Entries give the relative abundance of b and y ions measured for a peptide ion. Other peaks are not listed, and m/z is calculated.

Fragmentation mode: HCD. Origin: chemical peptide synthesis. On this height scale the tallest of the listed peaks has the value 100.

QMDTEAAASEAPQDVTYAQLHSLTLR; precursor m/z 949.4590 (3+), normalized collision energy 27
175.119;12 = y1
260.106;18 = b2
288.203;4 = y2
363.716;4 = y6²⁺
375.133;11 = b3
389.251;9 = y3
476.181;7 = b4
502.335;5 = y4
589.367;25 = y5
601.338;5 = y10²⁺
605.224;12 = b5
651.862;4 = y11²⁺
676.261;19 = b6
726.426;23 = y6
747.298;11 = b7
758.910;4 = y13²⁺
818.335;11 = b8
839.510;16 = y7
871.465;100 = y15²⁺
905.367;5 = b9
906.984;40 = y16²⁺
967.568;19 = y8
971.505;23 = y17²⁺
1015.021;54 = y18²⁺
1034.410;4 = b10
1038.605;21 = y9
1050.540;54 = y19²⁺
1086.058;40 = y20²⁺
1105.447;5 = b11
1121.577;30 = y21²⁺
1201.669;19 = y10
1236.622;7 = y23²⁺
1294.135;12 = y24²⁺
1302.716;32 = y11
1401.785;9 = y12
1516.812;7 = y13
1741.923;14 = y15

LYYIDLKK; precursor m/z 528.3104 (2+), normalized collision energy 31
147.113;17 = y1
275.208;11 = y2
277.155;31 = b2
388.292;10 = y3
390.237;6 = y6²⁺
440.218;7 = b3
471.768;7 = y7²⁺
503.319;17 = y4
553.302;1 = b4
616.403;25 = y5
668.329;3 = b5
779.466;100 = y6
942.529;31 = y7

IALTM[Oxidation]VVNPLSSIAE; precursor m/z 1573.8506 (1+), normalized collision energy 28
399.260;3 = b4
506.246;3 = y5
546.296;15 = b5
645.364;52 = b6
716.383;74 = y7
744.432;57 = b7
830.425;28 = y8
858.475;100 = b8
929.494;3 = y9
955.528;18 = b9
1028.562;3 = y10
1068.612;26 = b10
1155.644;17 = b11
1175.598;1 = y11
1242.676;8 = b12
1355.760;6 = b13
1389.729;1 = y13
1426.797;6 = b14

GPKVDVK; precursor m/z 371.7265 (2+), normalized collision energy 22
147.113;15 = y1
155.081;4 = b2
246.181;88 = y2
283.176;6 = b3
294.689;2 = y5²⁺
343.216;4 = y6²⁺
361.208;2 = y3
382.245;5 = b4
460.277;5 = y4
497.272;100 = b5
588.372;7 = y5
596.340;12 = b6

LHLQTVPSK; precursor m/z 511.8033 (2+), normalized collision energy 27
147.113;8 = y1
234.145;5 = y2
251.150;100 = b2
331.198;69 = y3
364.234;24 = b3
430.266;5 = y4
455.261;84 = y8²⁺
492.293;5 = b4
531.314;8 = y5
593.341;6 = b5
659.372;20 = y6
692.409;21 = b6
772.456;99 = y7
876.494;1 = b8
909.515;2 = y8

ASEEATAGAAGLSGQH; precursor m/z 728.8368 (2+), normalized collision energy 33
156.077;68 = y1
159.076;11 = b2
288.119;8 = b3
341.157;30 = y3
417.162;24 = b4
428.189;43 = y4
488.199;12 = b5
589.246;12 = b6
598.294;37 = y6
669.331;29 = y7
740.369;17 = y8
797.390;100 = y9
868.427;54 = y10
969.475;40 = y11
1040.512;21 = y12

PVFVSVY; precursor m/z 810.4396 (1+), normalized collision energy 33
182.081;3 = y1
197.128;65 = b2
281.150;5 = y2
344.197;100 = b3
443.265;24 = b4
467.250;2 = y4
530.297;18 = b5
629.366;2 = b6

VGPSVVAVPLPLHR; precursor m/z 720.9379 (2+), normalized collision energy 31
157.097;2 = b2
175.119;7 = y1
254.150;2 = b3
312.178;2 = y2
341.182;9 = b4
440.250;13 = b5
522.315;12 = y4
539.319;5 = b6
594.367;1 = y11²⁺
610.356;13 = b7
635.399;2 = y5
642.893;3 = y12²⁺
671.404;2 = y13²⁺
709.424;5 = b8
732.452;100 = y6
831.520;24 = y7
902.557;44 = y8
1001.625;41 = y9
1100.694;6 = y10
1187.726;3 = y11

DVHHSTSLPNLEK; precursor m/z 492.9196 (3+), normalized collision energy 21
215.103;4 = b2
300.671;42 = y5²⁺
339.154;17 = b6²⁺
357.213;4 = y6²⁺
382.670;17 = b7²⁺
439.212;29 = b8²⁺
489.220;4 = b4
600.335;100 = y5
631.828;29 = y11²⁺
713.419;4 = y6
764.332;12 = b7
800.451;12 = y7
877.416;8 = b8